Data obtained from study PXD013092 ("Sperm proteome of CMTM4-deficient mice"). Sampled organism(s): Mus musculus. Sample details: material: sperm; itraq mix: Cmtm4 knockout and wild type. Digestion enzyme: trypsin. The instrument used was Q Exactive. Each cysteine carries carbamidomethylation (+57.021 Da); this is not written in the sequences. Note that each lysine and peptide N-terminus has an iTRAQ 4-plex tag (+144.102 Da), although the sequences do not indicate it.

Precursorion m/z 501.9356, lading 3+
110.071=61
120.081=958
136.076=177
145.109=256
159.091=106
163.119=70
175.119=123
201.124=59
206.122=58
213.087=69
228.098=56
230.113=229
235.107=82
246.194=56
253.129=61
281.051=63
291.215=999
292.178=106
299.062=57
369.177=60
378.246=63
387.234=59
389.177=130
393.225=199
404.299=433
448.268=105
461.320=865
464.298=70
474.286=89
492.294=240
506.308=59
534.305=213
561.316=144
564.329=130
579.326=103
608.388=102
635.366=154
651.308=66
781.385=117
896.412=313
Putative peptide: FTVSSDDFGLK 99%
Modified residues: only the fixed ones | Explained intensity: 69% | From protein: WD repeat-containing protein 64 (Wdr64, Q9D565) | Position in protein: 240-250 | Protein's organism: Mus musculus | Measured neutral mass: 1502.785 Da | Order not fixed by the main ion series: S5-D6
Peak annotations:
291.22  y1
404.30  y2
461.32  y3
608.39  y4
292.18  b1
393.23  b2
492.29  b3
579.33  b4
781.39  b6
896.41  b7
474.29  b3-H2O
561.32  b4-H2O
464.30  a3
201.12  int(TV)
120.08  imm F
145.11  whole tag